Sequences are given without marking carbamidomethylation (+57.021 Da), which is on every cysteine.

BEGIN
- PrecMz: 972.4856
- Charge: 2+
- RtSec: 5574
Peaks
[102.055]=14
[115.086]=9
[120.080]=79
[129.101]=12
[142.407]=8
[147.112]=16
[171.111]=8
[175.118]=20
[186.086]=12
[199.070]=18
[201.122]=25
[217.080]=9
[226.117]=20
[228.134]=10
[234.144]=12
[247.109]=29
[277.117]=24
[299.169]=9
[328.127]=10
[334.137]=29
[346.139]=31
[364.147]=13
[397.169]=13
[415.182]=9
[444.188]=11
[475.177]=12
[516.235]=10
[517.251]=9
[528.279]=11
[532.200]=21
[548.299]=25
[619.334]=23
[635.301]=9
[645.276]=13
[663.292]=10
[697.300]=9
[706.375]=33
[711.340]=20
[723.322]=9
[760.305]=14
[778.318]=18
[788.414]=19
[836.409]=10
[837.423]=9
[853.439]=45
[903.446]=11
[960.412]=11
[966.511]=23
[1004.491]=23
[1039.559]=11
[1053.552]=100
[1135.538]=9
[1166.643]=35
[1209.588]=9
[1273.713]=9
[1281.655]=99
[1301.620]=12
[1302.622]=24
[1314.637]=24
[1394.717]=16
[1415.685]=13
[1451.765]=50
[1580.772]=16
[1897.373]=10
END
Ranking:
- ESFEGIDISLFSAGGSISK	99%
Precursor mass error: +2.2 ppm; Matched intensity: 67%; Cleavages seen: 13 of 18; Stretches of unproven order: E1-S2, G5-I6, G14-I17
Interpreted peaks: 147.11 y1, 234.14 y2, 548.30 y6, 619.33 y7, 706.38 y8, 853.44 y9, 966.51 y10, 1053.55 y11, 1166.64 y12, 1281.66 y13, 1451.77 y15, 217.08 b2, 364.15 b3, 663.29 b6, 778.32 b7, 129.10 y1-H2O, 836.41 y9-NH3, 199.07 b2-H2O, 346.14 b3-H2O, 475.18 b4-H2O, 532.20 b5-H2O, 645.28 b6-H2O, 760.31 b7-H2O, 960.41 b9-H2O, 102.06 a1, 635.30 a6, 171.11 int. GI, 186.09 int. AGG, 201.12 int. IS, 277.12 int. FE, 334.14 int. FEG, 415.18 int. EGID, 120.08 imm. F

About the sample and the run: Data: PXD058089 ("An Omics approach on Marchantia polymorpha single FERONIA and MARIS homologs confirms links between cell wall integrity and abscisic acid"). The sample was sourced from Marchantia polymorpha. Recorded for this sample: run type: fraction series; material: thallus with rhizoids; pooled conditions: Tak-1, Tak-2, Mpfer-1, Mpmri-1; extract: strong cation exchange fractionation; fraction: SCX fraction 6. The proteins had been digested by trypsin. The instrument in this experiment was Q Exactive Plus; ions were fragmented by HCD.